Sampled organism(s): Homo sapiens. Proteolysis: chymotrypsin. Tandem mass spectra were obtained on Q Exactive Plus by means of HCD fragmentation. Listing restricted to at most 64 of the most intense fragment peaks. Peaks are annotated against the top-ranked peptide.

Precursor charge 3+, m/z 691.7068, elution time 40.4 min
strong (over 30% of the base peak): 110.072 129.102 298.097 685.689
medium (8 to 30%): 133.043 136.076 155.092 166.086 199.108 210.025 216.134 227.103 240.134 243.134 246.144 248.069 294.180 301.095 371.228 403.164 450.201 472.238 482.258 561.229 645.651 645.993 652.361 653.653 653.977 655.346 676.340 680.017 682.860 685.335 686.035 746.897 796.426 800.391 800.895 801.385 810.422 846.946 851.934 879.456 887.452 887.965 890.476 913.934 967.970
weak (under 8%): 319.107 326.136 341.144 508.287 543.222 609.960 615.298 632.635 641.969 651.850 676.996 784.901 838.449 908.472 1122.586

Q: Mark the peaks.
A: 166.086 (y1) | 294.180 (y2) | 482.258 (y4) | 652.361 (y6) | 851.934 (y16^2) | 908.472 (y17^2) | 371.228 (b3) | 508.287 (b4) | 838.449 (b8) | 746.897 (b14^2) | 796.426 (b15^2) | 846.946 (b16^2) | 890.476 (b17^2) | 240.134 (b2-18) | 686.035 (precursor-17^3) | 110.072 (immonium H)

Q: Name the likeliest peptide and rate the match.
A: EKLHAATSKNNNLAVTSKF
Match probability: 99%
Close rivals: n/a

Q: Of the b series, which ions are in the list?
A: b3, b4, b8, b14, b15, b16 and b17.

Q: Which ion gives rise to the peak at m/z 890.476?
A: m/z 890.476 = b17^2; the first 17 residues (EKLHAATSKNNNLAVTS), charge 2+.

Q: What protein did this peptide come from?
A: V-type proton ATPase subunit C 1 (ATP6V1C1, P21283), residues 20 to 38.